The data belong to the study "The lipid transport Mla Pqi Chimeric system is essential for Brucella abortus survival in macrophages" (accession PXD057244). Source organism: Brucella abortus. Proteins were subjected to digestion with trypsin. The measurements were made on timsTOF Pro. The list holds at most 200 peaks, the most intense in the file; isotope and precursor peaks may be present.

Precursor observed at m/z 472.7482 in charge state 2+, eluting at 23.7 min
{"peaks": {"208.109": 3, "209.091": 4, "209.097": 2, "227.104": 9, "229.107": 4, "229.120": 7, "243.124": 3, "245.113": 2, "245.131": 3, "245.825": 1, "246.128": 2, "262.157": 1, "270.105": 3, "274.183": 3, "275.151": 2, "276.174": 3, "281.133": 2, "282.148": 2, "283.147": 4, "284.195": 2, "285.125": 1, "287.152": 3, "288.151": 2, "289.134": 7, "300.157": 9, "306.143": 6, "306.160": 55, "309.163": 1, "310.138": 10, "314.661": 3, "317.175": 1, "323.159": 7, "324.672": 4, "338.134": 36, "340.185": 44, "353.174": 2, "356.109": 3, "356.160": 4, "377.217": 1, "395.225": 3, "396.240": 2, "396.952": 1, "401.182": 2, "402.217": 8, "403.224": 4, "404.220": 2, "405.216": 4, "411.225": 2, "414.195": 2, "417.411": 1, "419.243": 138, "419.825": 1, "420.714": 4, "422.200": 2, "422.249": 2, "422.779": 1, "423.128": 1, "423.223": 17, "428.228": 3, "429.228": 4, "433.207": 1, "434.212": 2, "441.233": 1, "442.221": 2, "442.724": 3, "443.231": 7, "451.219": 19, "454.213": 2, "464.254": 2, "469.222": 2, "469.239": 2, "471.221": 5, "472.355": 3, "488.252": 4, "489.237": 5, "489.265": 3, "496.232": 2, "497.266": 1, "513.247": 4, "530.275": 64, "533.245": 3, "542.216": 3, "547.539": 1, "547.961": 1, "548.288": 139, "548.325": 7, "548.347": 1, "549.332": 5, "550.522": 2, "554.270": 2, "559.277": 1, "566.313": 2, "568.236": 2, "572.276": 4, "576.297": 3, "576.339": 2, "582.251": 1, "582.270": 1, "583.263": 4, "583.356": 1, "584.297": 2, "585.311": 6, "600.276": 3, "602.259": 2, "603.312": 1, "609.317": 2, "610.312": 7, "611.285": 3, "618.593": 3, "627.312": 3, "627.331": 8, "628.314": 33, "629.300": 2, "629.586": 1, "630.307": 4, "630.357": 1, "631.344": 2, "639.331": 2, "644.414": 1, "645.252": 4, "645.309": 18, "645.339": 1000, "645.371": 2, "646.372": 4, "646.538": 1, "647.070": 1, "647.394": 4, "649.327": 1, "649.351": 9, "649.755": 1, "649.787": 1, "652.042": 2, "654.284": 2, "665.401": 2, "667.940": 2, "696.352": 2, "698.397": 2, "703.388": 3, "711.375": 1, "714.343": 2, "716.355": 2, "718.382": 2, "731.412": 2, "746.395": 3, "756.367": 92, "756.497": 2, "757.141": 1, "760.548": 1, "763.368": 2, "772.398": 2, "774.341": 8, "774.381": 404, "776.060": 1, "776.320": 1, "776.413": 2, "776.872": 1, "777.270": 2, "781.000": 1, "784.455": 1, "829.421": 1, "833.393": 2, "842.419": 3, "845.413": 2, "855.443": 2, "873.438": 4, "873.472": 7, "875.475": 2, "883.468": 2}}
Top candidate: AVEPELMR, 0.99
Formula: C40H69N11O13S
Explained intensity: 82%
Bonds covered: 5 of 7
Species: Brucella abortus
Precursor neutral mass: 943.482 Da
Stretches of unproven order: A1-V2, M7-R8
Interpreted peaks: 645.339 -> y5; 774.381 -> y6; 548.288 -> y4; 419.243 -> y3; 756.367 -> y6-H2O; 530.275 -> y4-H2O; 306.160 -> y2; 340.185 -> internal PEL; 628.314 -> y5-NH3; 227.104 -> internal EP; 300.157 -> b3; 402.217 -> y3-NH3; 627.331 -> y5-H2O; 229.120 -> internal VE; 289.134 -> y2-NH3; 209.091 -> internal EP-H2O; 403.224 -> y3-NH3 M+1; 428.228 -> y7-H2O 2+; 245.131 -> internal LM; 314.661 -> y5-NH3 2+; 282.148 -> b3-H2O; 855.443 -> y7-H2O; 639.331 -> b6; 288.151 -> y2-H2O